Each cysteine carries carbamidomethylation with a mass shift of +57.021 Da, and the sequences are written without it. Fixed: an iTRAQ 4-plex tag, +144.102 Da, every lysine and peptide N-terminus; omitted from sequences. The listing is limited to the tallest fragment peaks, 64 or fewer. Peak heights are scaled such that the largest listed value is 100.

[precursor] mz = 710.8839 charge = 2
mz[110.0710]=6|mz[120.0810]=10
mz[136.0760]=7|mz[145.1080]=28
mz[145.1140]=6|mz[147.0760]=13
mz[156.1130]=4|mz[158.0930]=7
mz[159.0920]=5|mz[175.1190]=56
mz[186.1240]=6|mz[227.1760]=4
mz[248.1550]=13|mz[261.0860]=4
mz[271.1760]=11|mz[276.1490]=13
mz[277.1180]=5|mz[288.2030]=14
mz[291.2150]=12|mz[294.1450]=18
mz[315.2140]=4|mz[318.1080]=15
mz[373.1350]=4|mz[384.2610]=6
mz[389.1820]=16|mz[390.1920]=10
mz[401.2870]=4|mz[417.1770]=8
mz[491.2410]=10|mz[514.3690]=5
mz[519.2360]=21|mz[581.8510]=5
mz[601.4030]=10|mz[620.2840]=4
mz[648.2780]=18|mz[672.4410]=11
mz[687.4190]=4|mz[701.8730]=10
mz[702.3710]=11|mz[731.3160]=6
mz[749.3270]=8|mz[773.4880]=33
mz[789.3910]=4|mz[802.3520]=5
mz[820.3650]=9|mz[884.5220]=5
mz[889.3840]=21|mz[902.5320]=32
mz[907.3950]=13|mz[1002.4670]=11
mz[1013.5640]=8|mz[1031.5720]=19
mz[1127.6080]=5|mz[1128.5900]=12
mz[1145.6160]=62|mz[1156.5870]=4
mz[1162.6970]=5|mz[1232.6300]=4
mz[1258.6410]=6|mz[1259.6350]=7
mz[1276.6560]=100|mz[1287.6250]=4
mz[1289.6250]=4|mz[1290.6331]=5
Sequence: MNEETASLLLR
Match probability: 0.99
Calculated monoisotopic mass: 1419.7513 Da
Share of listed intensity explained: 64%
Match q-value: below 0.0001
Neutral mass: 1419.753 Da
Assignments:
mz[110.0710]=6 (none)|mz[120.0810]=10 (none)
mz[136.0760]=7 (none)|mz[145.1080]=28 (tag ion)
mz[145.1140]=6 (none)|mz[147.0760]=13 (none)
mz[156.1130]=4 (none)|mz[158.0930]=7 (y1-NH3)
mz[159.0920]=5 (none)|mz[175.1190]=56 (y1)
mz[186.1240]=6 (none)|mz[227.1760]=4 (internal LL)
mz[248.1550]=13 (a1)|mz[261.0860]=4 (none)
mz[271.1760]=11 (y2-NH3)|mz[276.1490]=13 (b1)
mz[277.1180]=5 (none)|mz[288.2030]=14 (y2)
mz[291.2150]=12 (none)|mz[294.1450]=18 (none)
mz[315.2140]=4 (none)|mz[318.1080]=15 (none)
mz[373.1350]=4 (internal NEE)|mz[384.2610]=6 (y3-NH3)
mz[389.1820]=16 (none)|mz[390.1920]=10 (b2)
mz[401.2870]=4 (y3)|mz[417.1770]=8 (none)
mz[491.2410]=10 (a3)|mz[514.3690]=5 (y4)
mz[519.2360]=21 (b3)|mz[581.8510]=5 (none)
mz[601.4030]=10 (y5)|mz[620.2840]=4 (a4)
mz[648.2780]=18 (b4)|mz[672.4410]=11 (y6)
mz[687.4190]=4 (none)|mz[701.8730]=10 (precursor-H2O²⁺)
mz[702.3710]=11 (precursor-NH3²⁺)|mz[731.3160]=6 (b5-H2O)
mz[749.3270]=8 (b5)|mz[773.4880]=33 (y7)
mz[789.3910]=4 (none)|mz[802.3520]=5 (b6-H2O)
mz[820.3650]=9 (b6)|mz[884.5220]=5 (y8-H2O)
mz[889.3840]=21 (b7-H2O)|mz[902.5320]=32 (y8)
mz[907.3950]=13 (b7)|mz[1002.4670]=11 (b8-H2O)
mz[1013.5640]=8 (y9-H2O)|mz[1031.5720]=19 (y9)
mz[1127.6080]=5 (y10-H2O)|mz[1128.5900]=12 (y10-NH3)
mz[1145.6160]=62 (y10)|mz[1156.5870]=4 (none)
mz[1162.6970]=5 (none)|mz[1232.6300]=4 (none)
mz[1258.6410]=6 (none)|mz[1259.6350]=7 (none)
mz[1276.6560]=100 (none)|mz[1287.6250]=4 (none)
mz[1289.6250]=4 (none)|mz[1290.6331]=5 (none)

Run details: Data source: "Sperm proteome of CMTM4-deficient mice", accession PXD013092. Taxonomy: Mus musculus. Experimental condition: material: sperm; itraq mix: Cmtm4 knockout and wild type. The protease here was trypsin. Instrument: Q Exactive.